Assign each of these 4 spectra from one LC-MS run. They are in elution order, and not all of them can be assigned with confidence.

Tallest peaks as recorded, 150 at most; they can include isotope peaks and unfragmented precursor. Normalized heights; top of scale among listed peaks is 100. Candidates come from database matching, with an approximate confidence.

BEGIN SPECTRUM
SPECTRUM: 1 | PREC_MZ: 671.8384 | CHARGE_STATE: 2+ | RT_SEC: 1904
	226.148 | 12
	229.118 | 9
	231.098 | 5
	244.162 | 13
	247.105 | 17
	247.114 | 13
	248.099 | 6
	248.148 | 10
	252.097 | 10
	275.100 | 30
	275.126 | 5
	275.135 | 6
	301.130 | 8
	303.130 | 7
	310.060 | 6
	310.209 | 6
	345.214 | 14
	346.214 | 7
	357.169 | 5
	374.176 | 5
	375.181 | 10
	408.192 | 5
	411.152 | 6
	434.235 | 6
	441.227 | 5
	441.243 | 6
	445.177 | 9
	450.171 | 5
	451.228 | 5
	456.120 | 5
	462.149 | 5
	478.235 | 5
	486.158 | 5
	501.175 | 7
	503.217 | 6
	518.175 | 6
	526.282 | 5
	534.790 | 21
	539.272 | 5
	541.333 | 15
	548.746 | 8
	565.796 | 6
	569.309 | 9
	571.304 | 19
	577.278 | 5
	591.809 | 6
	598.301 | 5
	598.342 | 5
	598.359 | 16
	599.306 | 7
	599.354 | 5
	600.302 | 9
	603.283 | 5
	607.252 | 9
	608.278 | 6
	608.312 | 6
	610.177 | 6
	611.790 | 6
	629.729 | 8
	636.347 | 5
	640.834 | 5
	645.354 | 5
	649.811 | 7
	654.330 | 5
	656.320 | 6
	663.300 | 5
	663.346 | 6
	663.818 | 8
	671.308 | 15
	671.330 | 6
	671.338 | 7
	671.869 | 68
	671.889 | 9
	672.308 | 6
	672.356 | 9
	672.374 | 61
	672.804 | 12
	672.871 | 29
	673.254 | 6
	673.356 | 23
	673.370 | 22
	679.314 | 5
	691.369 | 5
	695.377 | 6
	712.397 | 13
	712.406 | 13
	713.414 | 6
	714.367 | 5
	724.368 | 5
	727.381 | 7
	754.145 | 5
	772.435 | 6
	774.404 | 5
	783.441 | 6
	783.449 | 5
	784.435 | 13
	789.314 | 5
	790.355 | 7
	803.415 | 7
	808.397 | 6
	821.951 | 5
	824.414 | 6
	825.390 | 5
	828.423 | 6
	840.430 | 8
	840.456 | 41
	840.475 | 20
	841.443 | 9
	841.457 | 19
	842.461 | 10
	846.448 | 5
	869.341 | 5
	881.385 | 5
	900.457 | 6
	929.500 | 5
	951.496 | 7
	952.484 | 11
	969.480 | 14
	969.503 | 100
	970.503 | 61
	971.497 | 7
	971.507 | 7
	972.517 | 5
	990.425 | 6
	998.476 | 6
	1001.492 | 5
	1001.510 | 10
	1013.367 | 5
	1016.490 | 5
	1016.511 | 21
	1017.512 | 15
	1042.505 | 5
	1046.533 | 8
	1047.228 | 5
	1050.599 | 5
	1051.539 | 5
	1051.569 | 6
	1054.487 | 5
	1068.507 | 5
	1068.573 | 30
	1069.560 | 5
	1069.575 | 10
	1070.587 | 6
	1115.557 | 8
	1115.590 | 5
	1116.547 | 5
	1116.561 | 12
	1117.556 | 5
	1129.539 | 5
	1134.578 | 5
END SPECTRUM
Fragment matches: none
Match: unknown

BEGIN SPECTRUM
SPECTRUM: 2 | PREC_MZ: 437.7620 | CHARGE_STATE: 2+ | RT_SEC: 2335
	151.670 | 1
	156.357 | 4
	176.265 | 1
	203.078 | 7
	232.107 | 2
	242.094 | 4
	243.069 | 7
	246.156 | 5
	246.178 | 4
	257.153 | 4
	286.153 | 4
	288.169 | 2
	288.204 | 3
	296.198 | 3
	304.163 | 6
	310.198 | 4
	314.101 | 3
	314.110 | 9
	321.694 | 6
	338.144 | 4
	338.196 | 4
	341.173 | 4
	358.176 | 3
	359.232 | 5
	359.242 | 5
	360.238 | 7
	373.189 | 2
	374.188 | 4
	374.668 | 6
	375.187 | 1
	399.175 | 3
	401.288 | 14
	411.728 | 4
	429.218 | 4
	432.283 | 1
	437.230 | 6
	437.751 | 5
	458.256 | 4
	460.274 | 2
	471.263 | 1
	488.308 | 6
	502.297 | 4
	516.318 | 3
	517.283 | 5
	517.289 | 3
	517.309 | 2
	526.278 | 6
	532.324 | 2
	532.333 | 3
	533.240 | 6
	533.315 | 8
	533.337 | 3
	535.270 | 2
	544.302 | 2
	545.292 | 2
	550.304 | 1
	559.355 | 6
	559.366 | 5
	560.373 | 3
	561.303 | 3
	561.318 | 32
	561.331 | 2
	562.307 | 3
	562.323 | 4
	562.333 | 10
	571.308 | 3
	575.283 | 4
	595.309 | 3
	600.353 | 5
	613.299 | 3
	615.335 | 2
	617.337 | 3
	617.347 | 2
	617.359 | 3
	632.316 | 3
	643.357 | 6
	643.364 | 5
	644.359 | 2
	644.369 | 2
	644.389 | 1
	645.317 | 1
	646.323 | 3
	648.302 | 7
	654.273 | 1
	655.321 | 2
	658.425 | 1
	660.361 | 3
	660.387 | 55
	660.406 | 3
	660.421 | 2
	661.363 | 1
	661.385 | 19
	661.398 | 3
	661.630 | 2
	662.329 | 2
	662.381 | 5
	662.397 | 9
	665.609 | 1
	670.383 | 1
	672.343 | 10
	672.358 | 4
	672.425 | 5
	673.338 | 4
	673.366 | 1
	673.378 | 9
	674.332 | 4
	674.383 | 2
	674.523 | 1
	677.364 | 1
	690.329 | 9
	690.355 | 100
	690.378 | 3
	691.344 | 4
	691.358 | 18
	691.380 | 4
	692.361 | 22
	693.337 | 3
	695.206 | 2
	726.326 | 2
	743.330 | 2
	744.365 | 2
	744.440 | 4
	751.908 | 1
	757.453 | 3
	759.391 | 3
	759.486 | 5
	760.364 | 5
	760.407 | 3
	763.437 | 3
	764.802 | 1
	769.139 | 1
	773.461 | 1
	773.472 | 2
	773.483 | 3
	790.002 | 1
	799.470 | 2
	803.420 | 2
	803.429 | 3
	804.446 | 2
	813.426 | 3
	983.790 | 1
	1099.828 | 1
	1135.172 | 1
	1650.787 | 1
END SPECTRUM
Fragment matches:
660.387  y5
561.318  y4
401.288  y3
643.357  y5-NH3
562.323  y4 iso1
288.204  y2
296.198  b3-H2O
773.472  y6
644.359  y5-NH3 iso1
Match: TIVC[+57.0215]LLR (85%); else something else (15%)

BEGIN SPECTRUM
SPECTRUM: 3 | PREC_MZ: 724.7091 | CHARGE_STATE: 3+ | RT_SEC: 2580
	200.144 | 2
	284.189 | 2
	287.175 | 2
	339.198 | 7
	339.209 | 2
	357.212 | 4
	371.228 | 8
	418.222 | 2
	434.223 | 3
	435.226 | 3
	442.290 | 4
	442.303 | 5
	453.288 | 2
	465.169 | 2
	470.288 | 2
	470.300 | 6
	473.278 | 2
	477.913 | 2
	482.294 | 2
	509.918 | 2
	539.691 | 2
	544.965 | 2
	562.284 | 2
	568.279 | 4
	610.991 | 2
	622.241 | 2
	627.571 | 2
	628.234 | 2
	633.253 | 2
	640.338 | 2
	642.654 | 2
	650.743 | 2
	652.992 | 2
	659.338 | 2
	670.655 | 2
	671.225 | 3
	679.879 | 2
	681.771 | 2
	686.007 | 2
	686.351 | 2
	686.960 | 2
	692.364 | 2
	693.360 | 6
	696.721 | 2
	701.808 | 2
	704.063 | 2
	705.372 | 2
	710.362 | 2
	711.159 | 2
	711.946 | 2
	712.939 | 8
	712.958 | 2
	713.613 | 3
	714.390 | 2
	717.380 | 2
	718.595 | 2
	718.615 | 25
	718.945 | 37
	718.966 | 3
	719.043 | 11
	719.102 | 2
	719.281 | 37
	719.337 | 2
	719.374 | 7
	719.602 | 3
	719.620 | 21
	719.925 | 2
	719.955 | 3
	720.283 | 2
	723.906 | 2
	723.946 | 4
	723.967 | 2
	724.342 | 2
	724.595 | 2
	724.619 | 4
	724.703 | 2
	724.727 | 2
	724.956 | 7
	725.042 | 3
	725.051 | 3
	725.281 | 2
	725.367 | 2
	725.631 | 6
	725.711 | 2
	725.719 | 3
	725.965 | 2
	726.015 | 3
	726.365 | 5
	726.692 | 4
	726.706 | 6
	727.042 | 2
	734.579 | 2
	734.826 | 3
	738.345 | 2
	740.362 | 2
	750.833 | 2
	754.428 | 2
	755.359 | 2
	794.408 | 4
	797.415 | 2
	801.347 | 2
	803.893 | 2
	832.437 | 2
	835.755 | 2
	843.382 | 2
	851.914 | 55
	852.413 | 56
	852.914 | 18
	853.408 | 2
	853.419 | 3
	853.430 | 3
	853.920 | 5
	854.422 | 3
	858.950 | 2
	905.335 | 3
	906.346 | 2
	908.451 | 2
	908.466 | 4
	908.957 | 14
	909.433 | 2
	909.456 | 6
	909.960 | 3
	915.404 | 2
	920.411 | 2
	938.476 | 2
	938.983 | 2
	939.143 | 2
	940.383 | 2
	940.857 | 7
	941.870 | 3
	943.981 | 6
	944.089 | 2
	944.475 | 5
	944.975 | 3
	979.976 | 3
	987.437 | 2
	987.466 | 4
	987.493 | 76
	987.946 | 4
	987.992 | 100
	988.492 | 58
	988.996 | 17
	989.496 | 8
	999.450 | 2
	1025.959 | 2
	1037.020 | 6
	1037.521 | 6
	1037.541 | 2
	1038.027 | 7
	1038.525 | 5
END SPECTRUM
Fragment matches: none
Match: unassigned

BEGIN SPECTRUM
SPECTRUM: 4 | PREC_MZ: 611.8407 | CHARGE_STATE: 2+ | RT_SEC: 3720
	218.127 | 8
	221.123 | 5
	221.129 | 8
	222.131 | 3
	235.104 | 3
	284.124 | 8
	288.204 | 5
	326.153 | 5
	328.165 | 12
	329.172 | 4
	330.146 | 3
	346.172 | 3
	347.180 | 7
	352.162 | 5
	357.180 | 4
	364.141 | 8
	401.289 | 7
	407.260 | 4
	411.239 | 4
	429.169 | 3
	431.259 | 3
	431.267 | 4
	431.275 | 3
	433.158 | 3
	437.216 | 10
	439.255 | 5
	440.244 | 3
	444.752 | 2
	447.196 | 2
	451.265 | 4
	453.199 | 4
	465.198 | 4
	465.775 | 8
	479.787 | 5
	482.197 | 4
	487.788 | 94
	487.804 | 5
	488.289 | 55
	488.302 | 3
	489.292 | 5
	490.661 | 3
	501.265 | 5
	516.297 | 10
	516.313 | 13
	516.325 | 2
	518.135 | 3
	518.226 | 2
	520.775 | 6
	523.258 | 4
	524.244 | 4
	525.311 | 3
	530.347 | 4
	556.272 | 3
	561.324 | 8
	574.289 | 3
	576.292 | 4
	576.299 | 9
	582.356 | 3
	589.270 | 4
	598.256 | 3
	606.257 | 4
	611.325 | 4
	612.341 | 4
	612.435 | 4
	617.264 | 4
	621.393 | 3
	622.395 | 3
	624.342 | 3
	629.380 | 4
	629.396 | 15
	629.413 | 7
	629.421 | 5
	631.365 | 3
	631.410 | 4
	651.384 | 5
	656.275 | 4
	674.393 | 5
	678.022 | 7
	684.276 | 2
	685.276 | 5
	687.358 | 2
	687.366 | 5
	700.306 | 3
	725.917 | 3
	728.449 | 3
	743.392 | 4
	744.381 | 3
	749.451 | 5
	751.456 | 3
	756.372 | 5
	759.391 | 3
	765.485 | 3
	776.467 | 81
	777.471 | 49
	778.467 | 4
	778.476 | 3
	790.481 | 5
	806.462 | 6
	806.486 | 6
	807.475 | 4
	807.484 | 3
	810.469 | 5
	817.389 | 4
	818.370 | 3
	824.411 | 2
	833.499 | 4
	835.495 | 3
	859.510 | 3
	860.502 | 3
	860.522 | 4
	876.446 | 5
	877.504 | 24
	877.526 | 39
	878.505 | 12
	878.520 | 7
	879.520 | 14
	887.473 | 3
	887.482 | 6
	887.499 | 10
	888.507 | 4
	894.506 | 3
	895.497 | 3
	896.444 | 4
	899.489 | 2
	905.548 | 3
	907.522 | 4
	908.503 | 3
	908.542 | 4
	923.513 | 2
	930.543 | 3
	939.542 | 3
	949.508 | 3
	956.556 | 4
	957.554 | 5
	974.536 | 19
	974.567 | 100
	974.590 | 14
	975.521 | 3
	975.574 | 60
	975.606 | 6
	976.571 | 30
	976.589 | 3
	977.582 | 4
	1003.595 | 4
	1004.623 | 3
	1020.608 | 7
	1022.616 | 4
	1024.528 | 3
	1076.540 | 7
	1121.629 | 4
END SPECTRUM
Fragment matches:
974.567  y8
487.788  y8²⁺
776.467  y6
975.574  y8 iso1
488.289  y8²⁺ iso1
777.471  y6 iso1
976.571  y8 iso2
877.504  y7
629.396  y5
516.313  y4
878.505  y7 iso1
328.165  b3-H2O
561.324  y9²⁺
221.129  a2
401.289  y3
439.255  y7²⁺
957.554  y8-NH3
288.204  y2
1121.629  y9
956.556  y8-H2O
977.582  y8 iso3
576.292  b5-H2O
778.467  y6 iso2
778.476  y6 iso2
574.289  PTFID internal
346.172  b3
860.502  y7-NH3
222.131  a2 iso1
859.510  y7-H2O
Match: TFPTFIDIIR (98%)

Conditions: Sample species: Candidatus Lokiarchaeum ossiferum. The study asks which proteins interact with the archaeal actin homologue (Lokiactin) in the Asgard archaeon Candidatus Lokiarchaeum ossiferum, as part of work on actin-dependent protrusion dynamics and crawling motility. Formaldehyde-crosslinked enrichment cultures were lysed, and Lokiactin complexes were immunoprecipitated with an anti-Lokiactin antibody, with IgG beads as the negative control, in replicate pull-downs. Sample conditions: material: formaldehyde-crosslinked cell lysate; treatment: IgG beads (control); extract: immunoprecipitation, on-bead digest. Protein cleavage by trypsin. Measured on timsTOF HT.